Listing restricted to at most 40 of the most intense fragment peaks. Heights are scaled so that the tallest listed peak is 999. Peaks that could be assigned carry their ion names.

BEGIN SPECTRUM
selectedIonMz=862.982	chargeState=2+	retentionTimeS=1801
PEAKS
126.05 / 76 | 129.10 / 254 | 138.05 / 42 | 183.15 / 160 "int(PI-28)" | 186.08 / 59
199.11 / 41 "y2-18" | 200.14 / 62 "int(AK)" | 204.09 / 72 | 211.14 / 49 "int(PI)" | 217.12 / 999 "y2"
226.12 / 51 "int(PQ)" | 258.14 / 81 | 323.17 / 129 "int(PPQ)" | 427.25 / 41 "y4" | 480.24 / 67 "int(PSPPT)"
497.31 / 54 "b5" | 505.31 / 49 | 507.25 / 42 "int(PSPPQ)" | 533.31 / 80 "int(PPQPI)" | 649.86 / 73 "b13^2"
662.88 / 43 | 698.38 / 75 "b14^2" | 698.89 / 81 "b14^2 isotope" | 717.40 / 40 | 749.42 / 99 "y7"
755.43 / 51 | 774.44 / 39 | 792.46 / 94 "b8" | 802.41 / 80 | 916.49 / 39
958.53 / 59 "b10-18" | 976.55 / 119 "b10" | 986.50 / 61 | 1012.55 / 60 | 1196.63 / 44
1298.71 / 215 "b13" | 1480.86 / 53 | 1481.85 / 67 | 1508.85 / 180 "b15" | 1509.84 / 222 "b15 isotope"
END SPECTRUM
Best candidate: IAKPSPPTPSPPQPIPT
Confidence: high, 90%
Modified residues: none
Molecular formula: C80H129N19O23
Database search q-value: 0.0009
Observed mass: 1723.949 Da

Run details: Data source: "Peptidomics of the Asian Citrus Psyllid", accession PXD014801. organism=Diaphorina citri. The spectra come from peptides that were not subjected to protease digestion. The instrument in this experiment was Orbitrap Fusion Lumos.